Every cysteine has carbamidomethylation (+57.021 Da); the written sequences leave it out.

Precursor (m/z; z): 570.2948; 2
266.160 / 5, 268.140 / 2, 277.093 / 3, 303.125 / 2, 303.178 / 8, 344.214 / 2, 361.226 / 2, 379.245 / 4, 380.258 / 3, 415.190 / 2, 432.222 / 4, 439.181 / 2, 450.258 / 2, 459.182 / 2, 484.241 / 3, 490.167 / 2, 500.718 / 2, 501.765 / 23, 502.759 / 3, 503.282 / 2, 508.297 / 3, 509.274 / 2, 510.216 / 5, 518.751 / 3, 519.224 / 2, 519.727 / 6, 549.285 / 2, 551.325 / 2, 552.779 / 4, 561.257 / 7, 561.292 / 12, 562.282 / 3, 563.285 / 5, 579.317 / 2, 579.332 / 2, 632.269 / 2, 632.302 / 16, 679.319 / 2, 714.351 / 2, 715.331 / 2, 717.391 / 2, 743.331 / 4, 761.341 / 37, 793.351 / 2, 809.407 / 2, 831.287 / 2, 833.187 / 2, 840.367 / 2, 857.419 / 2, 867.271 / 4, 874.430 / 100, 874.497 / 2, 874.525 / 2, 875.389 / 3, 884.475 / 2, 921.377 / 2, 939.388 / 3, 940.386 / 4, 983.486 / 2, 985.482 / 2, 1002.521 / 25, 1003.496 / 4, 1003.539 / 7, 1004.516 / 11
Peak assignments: 303.178: y2+, 432.222: y3+, 561.257: y4+, 632.302: y5+, 761.341: y6+, 874.430: y7+, 1002.521: y8+, 501.765: y8++, 266.160: b2+, 379.245: b3+, 508.297: b4+, 579.332: b5+, 415.190: y3-NH3+, 743.331: y6-H2O+, 985.482: y8-NH3+, 561.292: precursor-H2O++
Assignment: HKLEAEEQR (high, 99%)
Modified residues: none | Calculated mass: 1138.5731 Da | Explained intensity: 65% | Bond coverage: 7 of 8 | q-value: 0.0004 | Neutral mass: 1138.575 Da | Residues whose order the peaks leave open: Q8-R9

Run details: Source organism: Adineta vaga. Recorded for this sample: material: whole animal soluble protein extract. Protease used: trypsin. Spectra were acquired on timsTOF Pro.